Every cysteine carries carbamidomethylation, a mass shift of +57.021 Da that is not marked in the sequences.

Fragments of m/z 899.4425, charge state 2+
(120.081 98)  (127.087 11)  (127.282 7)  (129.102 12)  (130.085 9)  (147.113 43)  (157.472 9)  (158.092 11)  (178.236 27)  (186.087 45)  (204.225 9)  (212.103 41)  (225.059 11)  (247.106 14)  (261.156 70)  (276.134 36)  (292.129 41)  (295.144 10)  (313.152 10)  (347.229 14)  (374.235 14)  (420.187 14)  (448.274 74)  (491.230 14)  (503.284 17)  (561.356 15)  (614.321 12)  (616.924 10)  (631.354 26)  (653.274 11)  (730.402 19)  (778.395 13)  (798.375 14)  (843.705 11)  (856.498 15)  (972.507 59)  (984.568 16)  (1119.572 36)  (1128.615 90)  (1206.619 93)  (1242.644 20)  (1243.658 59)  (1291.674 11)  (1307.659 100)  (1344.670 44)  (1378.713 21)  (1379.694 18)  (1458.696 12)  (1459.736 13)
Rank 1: SGFQATSFGNAVQEINK
Conf.: 0.99
Next best: n/a
Monoisotopic mass: 1796.8693 Da | Bond coverage: 11 of 16 | Protein: deoxyhypusine synthase (LOC113505198, A0A7E5WTU8) | Species: Trichoplusia ni
Peak identities:
- 1307.659: y12
- 120.081: immonium F
- 1206.619: y11
- 261.156: y2
- 972.507: y9
- 186.087: NA internal
- 147.113: y1
- 292.129: b3
- 276.134: FQ internal
- 1119.572: y10
- 1378.713: y13
- 730.402: y6
- 503.284: y4
- 420.187: b4
- 491.230: b5
- 374.235: y3
- 129.102: y1-H2O
- 614.321: y5-NH3
- 158.092: NA-CO internal
- 130.085: y1-NH3

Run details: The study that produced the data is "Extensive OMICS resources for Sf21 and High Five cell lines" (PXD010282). Organisms in this study: Spodoptera frugiperda and Trichoplusia ni. Sample details: strain: High Five; material: cells; extract: tryptic peptides, high pH reversed-phase prefractionated; method: MaxQuant Andromeda peak list, HCD FTMS. The proteins underwent trypsin digestion. Fragment peaks have been charge-reduced to 1+ wherever their charge could be determined.